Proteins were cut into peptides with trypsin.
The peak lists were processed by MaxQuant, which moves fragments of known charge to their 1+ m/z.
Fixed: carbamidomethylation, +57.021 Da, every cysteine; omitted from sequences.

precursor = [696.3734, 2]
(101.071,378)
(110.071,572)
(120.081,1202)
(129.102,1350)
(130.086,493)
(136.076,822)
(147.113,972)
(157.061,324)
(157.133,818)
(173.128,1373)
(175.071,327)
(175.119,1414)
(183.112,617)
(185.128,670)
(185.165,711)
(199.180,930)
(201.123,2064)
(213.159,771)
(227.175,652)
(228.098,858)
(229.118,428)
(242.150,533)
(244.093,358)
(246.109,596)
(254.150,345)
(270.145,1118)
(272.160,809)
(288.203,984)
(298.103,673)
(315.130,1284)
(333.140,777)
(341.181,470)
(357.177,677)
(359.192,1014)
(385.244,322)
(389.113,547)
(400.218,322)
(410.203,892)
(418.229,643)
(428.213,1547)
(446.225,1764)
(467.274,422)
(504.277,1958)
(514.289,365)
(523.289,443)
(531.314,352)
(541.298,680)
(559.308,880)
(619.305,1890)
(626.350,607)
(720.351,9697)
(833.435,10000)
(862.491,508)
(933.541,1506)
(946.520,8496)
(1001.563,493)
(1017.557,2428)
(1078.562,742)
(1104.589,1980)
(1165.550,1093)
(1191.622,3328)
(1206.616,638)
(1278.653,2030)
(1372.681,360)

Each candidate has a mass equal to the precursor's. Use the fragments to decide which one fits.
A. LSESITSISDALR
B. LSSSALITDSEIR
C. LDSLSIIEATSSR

B
Totals of matched b and y ions: 5 for A, 14 for B and 3 for C.

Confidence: confident, 99%
Peak identities:
175.119 y1
288.203 y2
504.277 y4
619.305 y5
720.351 y6
833.435 y7
946.520 y8
1017.557 y9
1104.589 y10
1191.622 y11
1278.653 y12
201.123 b2
446.225 b5
559.308 b6
400.218 y3-NH3
183.112 b2-H2O
270.145 b3-H2O
357.177 b4-H2O
428.213 b5-H2O
541.298 b6-H2O
173.128 a2
418.229 a5
531.314 a6
157.061 internal SS-H2O
157.133 internal AL-CO
175.071 internal SS
185.128 internal AL
199.180 internal LI-CO
227.175 internal LI
228.098 internal SSA-H2O
246.109 internal SSA
254.150 internal SAL-H2O
272.160 internal SAL
333.140 internal SSSA
359.192 internal SSAL
385.244 internal SALI